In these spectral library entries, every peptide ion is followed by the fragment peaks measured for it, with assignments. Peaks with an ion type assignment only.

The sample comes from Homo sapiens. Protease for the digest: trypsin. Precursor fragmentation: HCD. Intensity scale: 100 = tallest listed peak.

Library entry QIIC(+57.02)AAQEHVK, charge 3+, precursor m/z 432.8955
110.071	39	Imm-H
129.102	100	y1-H2O
130.086	45	y1-NH3
133.043	51	Imm-C(cam)
147.113	76	y1
214.155	34	a2
224.139	19	b2-H2O
242.150	13	b2
246.181	18	y2
312.160	12	y5-NH3++
337.223	30	b3-H2O
366.177	15	int. EHV
383.240	33	y3
395.167	16	int. QEH
466.204	16	int. AQEH
471.726	15	y8++
497.253	33	b4-H2O
512.284	22	y4
568.290	28	b5-H2O
622.327	12	y5-H2O
623.313	29	y5-NH3
640.341	28	y5
694.349	12	y6-NH3
711.378	55	y6
782.416	45	y7
942.440	15	y8
P(correct): 99%